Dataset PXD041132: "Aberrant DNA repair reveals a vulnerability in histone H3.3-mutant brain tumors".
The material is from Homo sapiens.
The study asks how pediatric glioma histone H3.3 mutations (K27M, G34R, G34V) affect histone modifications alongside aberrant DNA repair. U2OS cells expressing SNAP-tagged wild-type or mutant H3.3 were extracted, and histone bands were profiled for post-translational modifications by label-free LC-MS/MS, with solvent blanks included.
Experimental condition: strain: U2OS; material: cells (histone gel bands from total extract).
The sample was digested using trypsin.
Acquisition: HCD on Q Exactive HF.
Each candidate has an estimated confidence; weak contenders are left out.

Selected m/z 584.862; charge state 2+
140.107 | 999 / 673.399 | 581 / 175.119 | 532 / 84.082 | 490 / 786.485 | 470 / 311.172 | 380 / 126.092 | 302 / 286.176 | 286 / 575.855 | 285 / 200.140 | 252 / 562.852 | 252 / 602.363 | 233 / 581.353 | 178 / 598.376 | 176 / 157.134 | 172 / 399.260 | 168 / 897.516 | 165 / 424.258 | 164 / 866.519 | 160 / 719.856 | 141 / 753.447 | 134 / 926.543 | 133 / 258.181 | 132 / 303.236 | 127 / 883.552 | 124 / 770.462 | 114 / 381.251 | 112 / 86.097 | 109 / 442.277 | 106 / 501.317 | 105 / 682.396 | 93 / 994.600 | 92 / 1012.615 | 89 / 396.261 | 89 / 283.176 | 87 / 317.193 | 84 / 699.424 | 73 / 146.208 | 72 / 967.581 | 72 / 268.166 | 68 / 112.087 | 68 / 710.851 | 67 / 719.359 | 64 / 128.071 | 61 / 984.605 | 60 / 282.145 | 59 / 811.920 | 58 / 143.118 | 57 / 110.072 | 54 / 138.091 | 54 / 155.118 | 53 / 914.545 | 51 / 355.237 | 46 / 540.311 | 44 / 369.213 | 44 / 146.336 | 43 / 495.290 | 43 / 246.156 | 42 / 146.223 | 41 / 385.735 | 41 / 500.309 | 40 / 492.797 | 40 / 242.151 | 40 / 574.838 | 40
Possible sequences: {"K(+56.03)TLATPAVRR": 0.55, "(+56.03)-KTLATPAVRR": 0.35}
Precursor neutral mass: 1167.709 Da
Fragment ions, assuming the first: L/I immonium 86.097; R-NH3 immonium 112.087; a1+ 157.134; y1+ 175.119; a2+ 258.181; b2-H2O+ 268.166; b2+ 286.176; int(TPAV) 369.213; b3-H2O+ 381.251; y7++ 385.735; b3+ 399.260; y8++ 442.277; y9++ 492.797; y4+ 501.317; precursor-H2O++ 575.855; y5-NH3+ 581.353; y5+ 598.376; y6-NH3+ 682.396; y6+ 699.424; y7-NH3+ 753.447; y7+ 770.462; y8-NH3+ 866.519; y8+ 883.552; y9-NH3+ 967.581; y9+ 984.605; b9+ 994.600